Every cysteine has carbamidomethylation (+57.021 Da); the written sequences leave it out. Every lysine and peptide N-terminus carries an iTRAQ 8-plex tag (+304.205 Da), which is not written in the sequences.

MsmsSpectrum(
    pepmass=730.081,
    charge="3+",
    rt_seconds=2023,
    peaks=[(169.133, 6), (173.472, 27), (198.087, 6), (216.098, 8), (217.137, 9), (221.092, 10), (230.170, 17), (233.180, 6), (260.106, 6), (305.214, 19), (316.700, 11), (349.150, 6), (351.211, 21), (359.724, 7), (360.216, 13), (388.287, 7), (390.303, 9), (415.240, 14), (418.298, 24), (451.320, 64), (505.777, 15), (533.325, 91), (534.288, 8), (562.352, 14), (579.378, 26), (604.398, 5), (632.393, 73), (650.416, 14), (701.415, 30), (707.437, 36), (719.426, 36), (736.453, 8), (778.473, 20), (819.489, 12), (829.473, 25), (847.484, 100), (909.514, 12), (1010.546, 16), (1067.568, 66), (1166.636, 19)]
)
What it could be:
1. IDVSQYGVIMAGAQK (99%)
Modified residues: only the fixed ones | Explained intensity: 83% | Bonds covered: 14 of 14 | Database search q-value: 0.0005 | Source protein: Phosphoserine aminotransferase (SER1, P33330) | Precursor neutral mass: 2187.221 Da | Order taken from the database: none
Peak labels: 198.087 = internal SQ-H2O, 216.098 = internal SQ, 221.092 = internal YG, 260.106 = internal MAG, 305.214 = intact tag, 349.150 = internal QYG, 390.303 = a1, 415.240 = internal VIMA, 418.298 = b1, 451.320 = y1, 533.325 = b2, 562.352 = y2-NH3, 579.378 = y2, 604.398 = a3, 632.393 = b3, 650.416 = y3, 701.415 = b4-H2O, 707.437 = y4, 719.426 = b4, 778.473 = y5, 819.489 = a5, 829.473 = b5-H2O, 847.484 = b5, 909.514 = y6, 1010.546 = b6, 1067.568 = b7, 1166.636 = b8

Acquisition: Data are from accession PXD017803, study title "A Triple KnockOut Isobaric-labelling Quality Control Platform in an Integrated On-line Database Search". Species sampled: Saccharomyces cerevisiae. Enzyme: trypsin. Fragment ions were generated by HCD.